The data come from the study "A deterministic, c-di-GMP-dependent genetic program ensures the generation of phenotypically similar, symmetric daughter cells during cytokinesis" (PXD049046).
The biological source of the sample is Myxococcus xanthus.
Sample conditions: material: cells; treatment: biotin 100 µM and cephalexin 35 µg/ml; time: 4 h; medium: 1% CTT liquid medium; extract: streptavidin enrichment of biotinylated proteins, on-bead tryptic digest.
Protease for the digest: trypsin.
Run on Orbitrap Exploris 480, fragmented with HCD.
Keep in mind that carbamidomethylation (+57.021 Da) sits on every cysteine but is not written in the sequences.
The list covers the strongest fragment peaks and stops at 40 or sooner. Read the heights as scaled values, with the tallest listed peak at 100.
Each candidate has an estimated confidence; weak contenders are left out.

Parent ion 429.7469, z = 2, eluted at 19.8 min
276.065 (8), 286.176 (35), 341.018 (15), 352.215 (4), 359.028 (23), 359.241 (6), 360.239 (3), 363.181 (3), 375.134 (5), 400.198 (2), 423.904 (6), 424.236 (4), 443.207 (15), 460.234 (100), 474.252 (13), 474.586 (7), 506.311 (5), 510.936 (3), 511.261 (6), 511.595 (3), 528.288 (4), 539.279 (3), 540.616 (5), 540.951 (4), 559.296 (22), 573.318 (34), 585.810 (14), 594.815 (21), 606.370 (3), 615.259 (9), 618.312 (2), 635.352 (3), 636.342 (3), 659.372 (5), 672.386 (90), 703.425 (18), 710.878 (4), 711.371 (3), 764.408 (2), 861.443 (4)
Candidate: SVVIPGMR
Conf.: 99%
Chemical formula: C37H67N11O10S; Precursor mass error: -0.1 ppm; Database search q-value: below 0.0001
Ion assignments:
363.181 → y3
460.234 → y4
573.318 → y5
672.386 → y6
286.176 → b3
443.207 → y4-NH3
Further peaks fit a co-eluting peptide: QGLKPEEFIAR/3 at m/z 429.91, with y3 359.241, y4 506.311, y5 635.352, y7 861.443